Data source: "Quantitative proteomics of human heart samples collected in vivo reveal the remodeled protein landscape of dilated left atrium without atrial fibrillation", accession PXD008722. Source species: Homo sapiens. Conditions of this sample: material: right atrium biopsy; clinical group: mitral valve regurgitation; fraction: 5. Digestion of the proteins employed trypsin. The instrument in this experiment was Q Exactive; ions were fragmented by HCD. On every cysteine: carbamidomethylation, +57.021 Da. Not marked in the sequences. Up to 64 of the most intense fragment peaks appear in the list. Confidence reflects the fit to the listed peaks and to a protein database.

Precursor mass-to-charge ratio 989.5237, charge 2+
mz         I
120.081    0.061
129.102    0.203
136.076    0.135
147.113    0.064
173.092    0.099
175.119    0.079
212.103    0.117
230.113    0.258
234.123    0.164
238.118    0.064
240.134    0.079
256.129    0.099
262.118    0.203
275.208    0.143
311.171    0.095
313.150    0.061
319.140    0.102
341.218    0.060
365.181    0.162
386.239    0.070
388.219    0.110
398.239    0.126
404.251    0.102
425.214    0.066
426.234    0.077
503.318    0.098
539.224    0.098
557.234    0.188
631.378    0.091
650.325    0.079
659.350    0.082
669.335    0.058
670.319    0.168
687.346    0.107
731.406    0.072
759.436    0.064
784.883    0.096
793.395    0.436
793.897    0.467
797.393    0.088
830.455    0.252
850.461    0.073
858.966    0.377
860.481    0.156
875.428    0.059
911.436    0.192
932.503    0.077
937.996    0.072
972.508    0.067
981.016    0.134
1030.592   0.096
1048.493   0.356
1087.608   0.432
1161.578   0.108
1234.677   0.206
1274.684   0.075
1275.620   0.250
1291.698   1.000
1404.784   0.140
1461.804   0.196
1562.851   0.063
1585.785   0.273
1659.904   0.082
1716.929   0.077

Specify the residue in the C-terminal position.
Lysine [K].

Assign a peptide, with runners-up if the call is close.
* NFGPTGIGFGGLTQQVEKK	very high

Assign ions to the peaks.
147.113 y1, 275.208 y2, 404.251 y3, 503.318 y4, 631.378 y5, 759.436 y6, 860.481 y7, 1030.592 y9, 1087.608 y10, 1234.677 y11, 1291.698 y12, 1404.784 y13, 1461.804 y14, 731.406 y14(2+), 1562.851 y15, 1659.904 y16, 830.455 y16(2+), 1716.929 y17, 858.966 y17(2+), 932.503 y18(2+), 262.118 b2, 319.140 b3, 687.346 b7, 129.102 y1-H2O, 386.239 y3-H2O, 1274.684 y12-NH3, 850.461 y17-NH3(2+), 557.234 b6-NH3, 669.335 b7-H2O, 670.319 b7-NH3, 234.123 a2, 659.350 a7, 981.016 prec-NH3(2+), 212.103 internal TQ-H2O, 230.113 internal TQ, 238.118 internal GPT-H2O, 256.129 internal GPT, 313.150 internal GPTG, 426.234 internal PTGIG, 120.081 imm F

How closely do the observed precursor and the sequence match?
The theoretical value, m/z 989.5233, yields a relative error of +0.4 ppm.

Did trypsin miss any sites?
The number of missed sites is 1: after K18.

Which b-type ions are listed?
b2, b3 and b7.